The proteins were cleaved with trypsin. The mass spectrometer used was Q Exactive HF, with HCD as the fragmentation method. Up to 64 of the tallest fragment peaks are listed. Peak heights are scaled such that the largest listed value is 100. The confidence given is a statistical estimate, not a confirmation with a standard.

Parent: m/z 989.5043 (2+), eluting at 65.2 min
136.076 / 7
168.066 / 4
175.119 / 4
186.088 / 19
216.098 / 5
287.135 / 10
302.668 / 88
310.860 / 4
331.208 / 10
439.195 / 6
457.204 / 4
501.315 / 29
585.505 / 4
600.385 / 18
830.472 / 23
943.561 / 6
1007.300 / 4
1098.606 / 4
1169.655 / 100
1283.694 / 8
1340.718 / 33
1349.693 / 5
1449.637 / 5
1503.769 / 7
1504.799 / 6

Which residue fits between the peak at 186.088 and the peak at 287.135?
The separation is 101.047, consistent with threonine (T) at residue mass 101.048.

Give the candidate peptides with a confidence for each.
ANTSTYGNPEITEVGIGVR (99%)

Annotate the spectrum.
1169.655: y11, 1340.718: y13, 501.315: y5, 830.472: y8, 186.088: b2, 600.385: y6, 331.208: y3, 287.135: b3, 1283.694: y12, 136.076: immonium Y, 1503.769: y14, 943.561: y9, 216.098: int. NT, 457.204: b5-H2O, 175.119: y1

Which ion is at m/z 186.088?
Peak at m/z 186.088, assigned b2: the first 2 residues (AN), charge 1+.

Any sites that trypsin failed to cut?
Zero.